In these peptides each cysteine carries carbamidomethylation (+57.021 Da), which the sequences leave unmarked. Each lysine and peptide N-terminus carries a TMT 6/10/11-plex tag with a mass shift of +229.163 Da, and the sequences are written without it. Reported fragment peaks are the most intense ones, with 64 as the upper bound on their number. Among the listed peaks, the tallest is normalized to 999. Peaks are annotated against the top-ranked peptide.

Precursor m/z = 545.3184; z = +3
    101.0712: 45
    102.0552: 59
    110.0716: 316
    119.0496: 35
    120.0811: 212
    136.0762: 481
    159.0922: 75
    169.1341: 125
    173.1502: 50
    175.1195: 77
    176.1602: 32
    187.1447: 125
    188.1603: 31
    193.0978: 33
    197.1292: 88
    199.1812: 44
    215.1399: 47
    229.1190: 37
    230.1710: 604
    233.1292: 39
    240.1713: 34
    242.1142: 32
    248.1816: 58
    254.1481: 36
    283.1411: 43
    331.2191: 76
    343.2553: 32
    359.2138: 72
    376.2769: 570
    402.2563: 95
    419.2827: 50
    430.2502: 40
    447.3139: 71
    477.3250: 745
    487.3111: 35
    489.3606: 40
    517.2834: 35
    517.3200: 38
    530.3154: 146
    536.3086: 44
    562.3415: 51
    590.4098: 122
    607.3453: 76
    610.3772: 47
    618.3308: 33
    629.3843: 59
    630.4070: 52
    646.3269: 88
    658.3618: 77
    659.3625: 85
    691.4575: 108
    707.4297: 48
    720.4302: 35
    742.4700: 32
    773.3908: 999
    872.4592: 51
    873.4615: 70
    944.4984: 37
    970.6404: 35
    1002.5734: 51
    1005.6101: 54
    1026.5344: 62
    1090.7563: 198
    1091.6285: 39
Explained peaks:
* 376.2769 = y1
* 477.3250 = y2
* 590.4098 = y3
* 691.4575 = y4
* 359.2138 = b1
* 430.2502 = b2
* 658.3618 = b4
* 773.3908 = b5
* 872.4592 = b6
* 1026.5344 = b8-H2O
* 331.2191 = a1
* 402.2563 = a2
* 517.2834 = a3
* 187.1447 = internal-TI-CO
* 197.1292 = internal-TI-H2O
* 215.1399 = internal-TI
* 229.1190 = internal-DL
* 102.0552 = imm(E)
* 230.1710 = intact tag
Best match: EADLDVATITK
Confidence: firm, 99%
Monoisotopic mass: 1632.9340 Da; Share of listed intensity explained: 55%; Bonds covered: 9 of 10; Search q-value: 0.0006; Protein: Nuclear pore complex protein Nup107 (NUP107, P57740); Residues: 627-637; Taxon: Homo sapiens; Residues whose order the peaks leave open: D3-L4

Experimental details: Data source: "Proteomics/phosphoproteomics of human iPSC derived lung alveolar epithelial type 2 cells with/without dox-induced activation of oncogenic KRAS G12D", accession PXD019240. The sample was prepared from Homo sapiens. Sample details: strain: iPSC line with NKX2-1 GFP and SFTPC tdTomato reporters; material: iPSC-derived alveolar epithelial type 2 cells; genotype: doxycycline-inducible KRAS G12D in AAVS1; extract: whole proteome; tmt mix: doxycycline vs vehicle. Digestion was done with trypsin. These spectra were measured on Q Exactive HF-X. Fragment peaks have been charge-reduced to 1+ wherever their charge could be determined.